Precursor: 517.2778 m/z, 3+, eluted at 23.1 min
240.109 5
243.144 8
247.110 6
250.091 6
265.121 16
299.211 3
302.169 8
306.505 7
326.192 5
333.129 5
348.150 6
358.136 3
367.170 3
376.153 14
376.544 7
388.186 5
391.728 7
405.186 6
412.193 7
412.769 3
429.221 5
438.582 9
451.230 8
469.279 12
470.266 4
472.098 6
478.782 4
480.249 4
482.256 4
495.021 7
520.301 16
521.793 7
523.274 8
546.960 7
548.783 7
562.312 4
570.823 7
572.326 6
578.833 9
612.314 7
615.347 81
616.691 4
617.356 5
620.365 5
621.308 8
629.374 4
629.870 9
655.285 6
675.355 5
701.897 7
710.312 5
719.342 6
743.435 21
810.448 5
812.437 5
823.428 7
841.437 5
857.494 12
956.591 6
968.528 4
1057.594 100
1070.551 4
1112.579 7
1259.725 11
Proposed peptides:
- EYTVTVNKPITER, probability 99%
Mods: none
Molecular formula: C68H112N18O23
Precursor error: -2.1 ppm
Observed mass: 1548.812 Da
Explained peaks: {"243.144": "int. NK", "265.121": "a2", "302.169": "int. TVT", "376.153": "b3-H2O", "388.186": "y3-NH3", "470.266": "y8-NH3²⁺", "478.782": "y8²⁺", "520.301": "y9-H2O²⁺", "578.833": "y10²⁺", "615.347": "y5", "620.365": "y11-H2O²⁺", "629.374": "y11²⁺", "701.897": "y12-H2O²⁺", "743.435": "y6", "857.494": "y7", "1057.594": "y9"}

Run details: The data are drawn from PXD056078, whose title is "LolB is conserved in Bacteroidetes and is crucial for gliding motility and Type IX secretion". The material is from Flavobacterium johnsoniae. Digest: trypsin. These spectra were measured on timsTOF Pro.